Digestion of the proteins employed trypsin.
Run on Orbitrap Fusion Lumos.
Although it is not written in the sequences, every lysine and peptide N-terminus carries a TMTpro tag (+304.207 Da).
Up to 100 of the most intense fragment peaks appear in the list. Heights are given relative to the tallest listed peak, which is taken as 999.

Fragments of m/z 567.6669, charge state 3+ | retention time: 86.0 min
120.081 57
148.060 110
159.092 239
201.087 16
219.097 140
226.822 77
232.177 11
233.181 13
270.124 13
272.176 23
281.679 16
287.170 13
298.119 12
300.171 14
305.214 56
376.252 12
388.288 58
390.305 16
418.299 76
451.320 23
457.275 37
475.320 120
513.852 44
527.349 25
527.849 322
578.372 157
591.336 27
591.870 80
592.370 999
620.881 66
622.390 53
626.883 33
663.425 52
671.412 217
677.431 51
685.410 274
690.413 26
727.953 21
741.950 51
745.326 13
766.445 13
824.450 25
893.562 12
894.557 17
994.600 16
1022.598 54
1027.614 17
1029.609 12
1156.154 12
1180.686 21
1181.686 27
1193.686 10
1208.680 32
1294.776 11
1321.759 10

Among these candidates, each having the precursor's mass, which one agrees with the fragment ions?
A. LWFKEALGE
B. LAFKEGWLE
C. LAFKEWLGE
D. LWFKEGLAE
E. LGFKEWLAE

E fits best. Matched fragment ions of the b and y series: 3 for A, 2 for B, 2 for C, 6 for D and 9 for E.

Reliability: 0.99
Matched peaks: immonium F (120.081), y1 (148.060), immonium W (159.092), y2-H2O (201.087), y2 (219.097), int WL-CO (272.176), int WL (300.171), whole tag (305.214), a1 (390.305), b1 (418.299), b2 (475.320), b4^2+ (527.849), b5^2+ (592.370), b3 (622.390), b6^2+ (685.410), b7^2+ (741.950), int GFKE (766.445)